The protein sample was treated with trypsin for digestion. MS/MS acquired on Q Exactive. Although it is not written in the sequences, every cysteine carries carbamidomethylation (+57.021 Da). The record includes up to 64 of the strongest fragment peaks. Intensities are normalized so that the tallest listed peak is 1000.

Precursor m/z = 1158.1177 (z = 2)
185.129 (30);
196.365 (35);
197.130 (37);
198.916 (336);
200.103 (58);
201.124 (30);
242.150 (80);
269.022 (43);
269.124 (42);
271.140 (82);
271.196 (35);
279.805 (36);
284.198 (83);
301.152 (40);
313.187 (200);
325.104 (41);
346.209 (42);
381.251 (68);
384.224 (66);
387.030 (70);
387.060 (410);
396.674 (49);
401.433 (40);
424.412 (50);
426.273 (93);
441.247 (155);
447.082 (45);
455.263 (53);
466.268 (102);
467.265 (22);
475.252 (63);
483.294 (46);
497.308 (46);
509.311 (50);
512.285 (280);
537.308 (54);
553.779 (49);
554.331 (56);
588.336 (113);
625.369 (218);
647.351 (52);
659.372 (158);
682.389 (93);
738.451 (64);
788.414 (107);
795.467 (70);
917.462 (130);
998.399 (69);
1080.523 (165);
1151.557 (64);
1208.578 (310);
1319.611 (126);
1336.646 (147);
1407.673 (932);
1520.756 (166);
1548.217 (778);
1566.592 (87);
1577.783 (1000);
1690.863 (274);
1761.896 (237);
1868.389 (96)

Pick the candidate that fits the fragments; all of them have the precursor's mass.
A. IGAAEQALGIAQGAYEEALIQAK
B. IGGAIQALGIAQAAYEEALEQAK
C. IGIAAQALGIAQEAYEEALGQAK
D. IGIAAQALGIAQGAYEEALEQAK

D - IGIAAQALGIAQGAYEEALEQAK.

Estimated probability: 0.99
Peak identities: 1577.783 y15; 1407.673 y13; 1208.578 y11; 1690.863 y16; 1761.896 y17; 625.369 b7; 313.187 internal-QAL; 1520.756 y14; 1080.523 y9; 659.372 y6; 1336.646 y12; 917.462 y8; 1319.611 y12-NH3; 588.336 y5; 788.414 y7; 426.273 b5; 284.198 b3; 271.140 internal-AAQ; 242.150 internal-GIA; 795.467 b9; 384.224 internal-IAAQ; 1151.557 y10; 738.451 b8; 475.252 y4; 200.103 internal-AQ; 554.331 b6; 537.308 b6-NH3; 346.209 y3; 185.129 internal-IA; 201.124 y2-NH3